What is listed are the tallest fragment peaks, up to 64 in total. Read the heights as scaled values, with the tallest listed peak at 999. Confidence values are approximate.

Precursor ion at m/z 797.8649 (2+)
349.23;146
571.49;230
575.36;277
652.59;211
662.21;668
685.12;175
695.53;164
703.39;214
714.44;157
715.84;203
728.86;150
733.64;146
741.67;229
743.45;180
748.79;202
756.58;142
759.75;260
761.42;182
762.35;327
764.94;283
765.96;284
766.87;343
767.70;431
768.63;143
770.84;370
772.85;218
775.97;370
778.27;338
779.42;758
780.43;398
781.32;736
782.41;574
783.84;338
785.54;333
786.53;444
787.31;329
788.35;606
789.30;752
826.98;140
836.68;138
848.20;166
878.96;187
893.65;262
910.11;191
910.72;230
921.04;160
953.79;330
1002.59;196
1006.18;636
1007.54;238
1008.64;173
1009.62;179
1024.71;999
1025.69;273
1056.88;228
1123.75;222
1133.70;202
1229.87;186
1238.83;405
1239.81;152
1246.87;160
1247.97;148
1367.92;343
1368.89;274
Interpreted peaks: 349.23 y3, 571.49 b5, 652.59 y5, 741.67 y12^2, 781.32 y6, 789.30 p-H2O^2, 893.65 y7-NH3, 910.72 y7, 1024.71 y8, 1025.69 y8 iso1, 1123.75 y9, 1133.70 b9, 1229.87 b10-NH3, 1238.83 y10, 1239.81 y10 iso1, 1246.87 b10, 1247.97 b10 iso1, 1367.92 y11, 1368.89 y11 iso1
Best match: LNEDVNEEW[+3.9949]ISDK
Probability: 0.90
Modifications: oxidation to kynurenine on W9
Chemical formula: C67H103N17O28
Monoisotopic mass: 1593.7158 Da
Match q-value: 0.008
Observed mass: 1593.715 Da

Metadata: Material from Selaginella moellendorffii was analysed. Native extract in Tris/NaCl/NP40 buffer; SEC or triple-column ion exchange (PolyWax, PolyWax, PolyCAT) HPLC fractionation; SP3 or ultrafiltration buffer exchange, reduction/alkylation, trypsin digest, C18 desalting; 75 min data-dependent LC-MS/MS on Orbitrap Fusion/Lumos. Experimental condition: run type: fraction series; material: green tissue; extract: native protein extract, size exclusion chromatography; fraction: SEC fraction 06. Protease: trypsin. Run on Orbitrap Fusion Lumos. Fragments were measured at unit resolution, so match them within 0.5 m/z.